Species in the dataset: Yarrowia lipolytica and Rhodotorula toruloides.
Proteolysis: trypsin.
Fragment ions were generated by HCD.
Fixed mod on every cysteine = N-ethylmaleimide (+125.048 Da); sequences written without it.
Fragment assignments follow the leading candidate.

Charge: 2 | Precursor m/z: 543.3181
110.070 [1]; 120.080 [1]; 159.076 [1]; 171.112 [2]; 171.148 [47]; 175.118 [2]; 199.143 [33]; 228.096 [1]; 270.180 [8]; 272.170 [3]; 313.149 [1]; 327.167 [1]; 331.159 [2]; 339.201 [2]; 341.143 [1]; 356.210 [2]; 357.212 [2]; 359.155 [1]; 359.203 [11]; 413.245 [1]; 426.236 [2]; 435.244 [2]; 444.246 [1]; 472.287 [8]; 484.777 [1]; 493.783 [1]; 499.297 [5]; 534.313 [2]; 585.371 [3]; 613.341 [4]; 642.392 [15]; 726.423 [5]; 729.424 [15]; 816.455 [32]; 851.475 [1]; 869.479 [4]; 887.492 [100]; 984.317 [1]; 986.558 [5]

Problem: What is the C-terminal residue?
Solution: Arginine, symbol R.

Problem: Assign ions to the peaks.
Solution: 159.08: int. AS, 171.11: int. VA, 171.15: a2, 175.12: y1, 199.14: b2, 270.18: b3, 272.17: y2, 339.20: b4-H2O, 356.21: y7-H2O²⁺, 357.21: b4, 359.20: y3, 426.24: b5-H2O, 435.24: y9-H2O²⁺, 444.25: b5, 472.29: y4, 484.78: y10-H2O²⁺, 493.78: y10²⁺, 534.31: parent-H2O²⁺, 585.37: y5, 642.39: y6, 729.42: y7, 816.46: y8, 869.48: y9-H2O, 887.49: y9, 986.56: y10

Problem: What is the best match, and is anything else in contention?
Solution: VVASSGLISPR (99%)

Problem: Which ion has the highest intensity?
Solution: The peak at m/z 887.492 is y9: the last 9 residues (ASSGLISPR), charge 1+.

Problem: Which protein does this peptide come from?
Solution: Methylated-DNA-protein-cysteine methyltransferase related protein (Rt10032_c09g3771, A0A511KJX1, Rhodotorula toruloides), residues 123 to 133 (shared; other genes: 2).

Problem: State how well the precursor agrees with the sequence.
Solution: The calculated value is m/z 543.3193, and the resulting error is -2.2 ppm.